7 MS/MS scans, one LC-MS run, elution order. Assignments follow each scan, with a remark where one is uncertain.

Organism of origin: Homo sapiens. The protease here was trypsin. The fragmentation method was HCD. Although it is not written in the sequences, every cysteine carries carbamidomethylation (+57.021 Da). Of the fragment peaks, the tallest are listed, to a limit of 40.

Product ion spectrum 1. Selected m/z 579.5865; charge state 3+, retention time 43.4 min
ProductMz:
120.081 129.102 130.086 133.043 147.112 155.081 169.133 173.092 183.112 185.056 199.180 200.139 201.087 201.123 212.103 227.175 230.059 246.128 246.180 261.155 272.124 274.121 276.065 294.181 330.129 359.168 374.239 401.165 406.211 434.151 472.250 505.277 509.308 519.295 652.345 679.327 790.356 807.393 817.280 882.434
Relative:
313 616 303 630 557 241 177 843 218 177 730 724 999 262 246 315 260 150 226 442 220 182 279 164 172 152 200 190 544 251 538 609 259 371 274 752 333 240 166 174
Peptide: AEAEEDGDLQCLCVK [99%]
Modified residues: only the fixed ones
Monoisotopic mass: 1735.7393 Da
Precursor error: -0.9 ppm
Observed mass: 1735.738 Da
Order taken from the database: A1-E2, E5-D8, L9-Q10
Marked peaks:
y1: 147.112
y2: 246.180
y3: 406.211
y4: 519.295
y5: 679.327
b2: 201.087
b3: 272.124
b4: 401.165
b8: 817.280
y1-H2O: 129.102
y1-NH3: 130.086
y6-NH3: 790.356
a2: 173.092
EAE internal: 330.129
CLC internal: 434.151
imm(C(cam)): 133.043

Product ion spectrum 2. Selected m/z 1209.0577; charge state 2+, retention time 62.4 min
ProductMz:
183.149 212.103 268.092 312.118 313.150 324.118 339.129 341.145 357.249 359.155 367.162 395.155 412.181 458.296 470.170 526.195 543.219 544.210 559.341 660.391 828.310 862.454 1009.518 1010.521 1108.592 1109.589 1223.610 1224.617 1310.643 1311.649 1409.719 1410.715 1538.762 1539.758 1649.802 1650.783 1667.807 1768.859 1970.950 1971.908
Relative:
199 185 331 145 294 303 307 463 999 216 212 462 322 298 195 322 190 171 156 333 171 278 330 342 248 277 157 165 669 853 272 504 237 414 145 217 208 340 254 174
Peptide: (+43.01)-MQEAM(+15.99)TQEVSDVFSDTTTPIK [75%] or (+43.01)-M(+15.99)QEAMTQEVSDVFSDTTTPIK [15%]
Observed mass: 2416.101 Da
Marked peaks for the leading candidate:
y3: 357.249
y4: 458.296
y5: 559.341
y6: 660.391
y8: 862.454
y9: 1009.518
y10: 1108.592
y11: 1223.610
y12: 1310.643
y13: 1409.719
y14: 1538.762
y15-NH3: 1649.802
TQE-H2O internal: 341.145
TQE internal: 359.155
y9 M+1: 1010.521
y10 M+1: 1109.589
y11 M+1: 1224.617
y12 M+1: 1311.649
y14 M+1: 1539.758

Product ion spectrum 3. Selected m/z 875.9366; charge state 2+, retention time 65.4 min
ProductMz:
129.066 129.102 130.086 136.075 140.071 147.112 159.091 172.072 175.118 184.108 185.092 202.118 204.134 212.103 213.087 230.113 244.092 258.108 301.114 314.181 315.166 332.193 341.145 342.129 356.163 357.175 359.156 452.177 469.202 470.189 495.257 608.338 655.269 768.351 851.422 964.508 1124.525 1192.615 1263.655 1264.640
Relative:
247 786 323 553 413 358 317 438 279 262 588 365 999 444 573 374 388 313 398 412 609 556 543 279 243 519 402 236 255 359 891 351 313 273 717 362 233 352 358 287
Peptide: QTEQADLINELYQGK selected as M+1 [90%]
Modified residues: none
Monoisotopic mass: 1748.8581 Da
Observed mass: 1749.859 Da (M+1 peak)
Order taken from the database: Q1-T2, D6-L7, N9-E10
Marked peaks:
y1: 147.112
y2: 204.134
y3: 332.193
y4: 495.257
y5: 608.338
y7: 851.422
y8: 964.508
y10: 1192.615
y11: 1263.655
b2: 230.113
b3: 359.156
y1-H2O: 129.102
y1-NH3: 130.086
y3-H2O: 314.181
y3-NH3: 315.166
b2-H2O: 212.103
b2-NH3: 213.087
b3-H2O: 341.145
b3-NH3: 342.129
b4-H2O: 469.202
b4-NH3: 470.189
b6-H2O: 655.269
b7-H2O: 768.351
b10-H2O: 1124.525
a2: 202.118
NE internal: 244.092
EQ internal: 258.108
INE internal: 357.175
imm(Y): 136.075

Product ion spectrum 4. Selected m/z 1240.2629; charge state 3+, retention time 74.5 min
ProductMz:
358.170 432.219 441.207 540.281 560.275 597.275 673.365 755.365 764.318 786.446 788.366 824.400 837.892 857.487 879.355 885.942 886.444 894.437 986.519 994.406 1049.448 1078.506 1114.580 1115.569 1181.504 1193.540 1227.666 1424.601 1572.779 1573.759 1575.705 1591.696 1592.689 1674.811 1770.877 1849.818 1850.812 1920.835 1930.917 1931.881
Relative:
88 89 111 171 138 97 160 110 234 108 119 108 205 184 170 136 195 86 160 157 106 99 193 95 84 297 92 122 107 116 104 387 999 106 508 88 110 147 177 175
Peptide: KAPDAGGCLHADPDLGVLCPTGCQLQEALLQQER selected as M+1 [90%]
Modified residues: only the fixed ones
Monoisotopic mass: 3716.7709 Da
Observed mass: 3717.767 Da (M+1 peak)
Order taken from the database: K1-G6, G7-A11, P13-G16, P20-T21, G22-Q24, Q32-R34
Marked peaks:
y3: 432.219
y4: 560.275
y5: 673.365
y6: 786.446
y7: 857.487
y8: 986.519
y9: 1114.580
y10: 1227.666
y13: 1572.779
y15: 1770.877
y15^2: 885.942
y16: 1930.917
b6: 540.281
b11: 1078.506
b12: 1193.540
b12^2: 597.275
b16: 1575.705
b16^2: 788.366
b17: 1674.811
b17^2: 837.892
b18^2: 894.437
y15^2 M+1: 886.444

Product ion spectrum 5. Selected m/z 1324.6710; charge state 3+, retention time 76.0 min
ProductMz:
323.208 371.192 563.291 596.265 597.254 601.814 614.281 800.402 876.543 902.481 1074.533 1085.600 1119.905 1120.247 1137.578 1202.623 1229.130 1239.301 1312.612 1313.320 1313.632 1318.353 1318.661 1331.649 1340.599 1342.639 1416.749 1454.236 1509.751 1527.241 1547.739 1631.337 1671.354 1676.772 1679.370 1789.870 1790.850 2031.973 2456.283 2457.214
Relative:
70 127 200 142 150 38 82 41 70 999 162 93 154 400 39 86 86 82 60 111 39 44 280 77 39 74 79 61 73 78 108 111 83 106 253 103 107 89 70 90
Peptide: QELNEPPKQSTSFLVLQEILESEEKGDPNKPSGFR selected as M+1 [90%]
Modified residues: none
Monoisotopic mass: 3969.9960 Da
Observed mass: 3970.991 Da (M+1 peak)
Order taken from the database: Q1-L3, N4-E5, P6-Q9, S10-L14, V15-Q17, E18-I19, S22-E23, G26-D27, P28-K30, P31-R35
Marked peaks:
y5: 563.291
y8: 902.481
y10: 1074.533
y11: 1202.623
y11^2: 601.814
y12: 1331.649
y14: 1547.739
y15: 1676.772
y16: 1789.870
y18: 2031.973
y26^2: 1454.236
y30^2: 1679.370
b3: 371.192
b5: 614.281
b14^2: 800.402
y27-NH3^2: 1509.751
b5-H2O: 596.265
b5-NH3: 597.254
parent-NH3^3: 1318.661
PPK internal: 323.208

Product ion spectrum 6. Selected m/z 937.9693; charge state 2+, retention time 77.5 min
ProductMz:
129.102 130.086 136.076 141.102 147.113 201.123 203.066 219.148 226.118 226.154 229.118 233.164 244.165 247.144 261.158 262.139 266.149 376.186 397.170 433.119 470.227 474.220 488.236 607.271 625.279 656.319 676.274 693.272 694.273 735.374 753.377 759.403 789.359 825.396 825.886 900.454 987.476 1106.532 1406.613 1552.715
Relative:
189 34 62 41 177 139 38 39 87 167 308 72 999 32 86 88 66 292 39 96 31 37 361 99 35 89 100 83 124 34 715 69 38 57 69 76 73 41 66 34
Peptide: DLFVANVQSFPPAPEDK selected as M+1 [90%]
Modified residues: none
Monoisotopic mass: 1872.9258 Da
Observed mass: 1873.924 Da (M+1 peak)
Order taken from the database: D1-L2, V4-V7, S9-F10, P12-A13, P14-E15
Marked peaks:
y1: 147.113
y2: 262.139
y4: 488.236
y6: 656.319
y7: 753.377
y9: 987.476
b2: 229.118
b3: 376.186
b7: 759.403
y1-H2O: 129.102
y1-NH3: 130.086
y4-H2O: 470.227
a2: 201.123
FV-CO internal: 219.148
LF-CO internal: 233.164
FV internal: 247.144
LF internal: 261.158
PPA internal: 266.149
PPAPED internal: 607.271

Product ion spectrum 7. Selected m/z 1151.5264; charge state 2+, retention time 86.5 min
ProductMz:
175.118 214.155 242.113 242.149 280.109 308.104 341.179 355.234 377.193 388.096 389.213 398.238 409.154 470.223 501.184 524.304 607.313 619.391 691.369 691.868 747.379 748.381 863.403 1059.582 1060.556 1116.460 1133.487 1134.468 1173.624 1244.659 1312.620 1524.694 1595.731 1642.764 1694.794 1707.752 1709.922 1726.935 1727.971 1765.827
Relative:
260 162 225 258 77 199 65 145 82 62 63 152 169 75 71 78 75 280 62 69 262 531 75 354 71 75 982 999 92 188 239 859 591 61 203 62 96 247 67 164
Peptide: CFTQAVAPDSSSEMGDLLAFR [90%]
Modified residues: only the fixed ones
Monoisotopic mass: 2301.0406 Da
Precursor error: -1.0 ppm
Observed mass: 2301.038 Da
Order taken from the database: C1-F2, P8-D9, S10-D16, L17-F20
Marked peaks:
y1: 175.118
y5: 619.391
y12: 1312.620
y14: 1524.694
y15: 1595.731
y16: 1694.794
y17: 1765.827
b2: 308.104
b3: 409.154
a2: 280.109
AVA internal: 242.149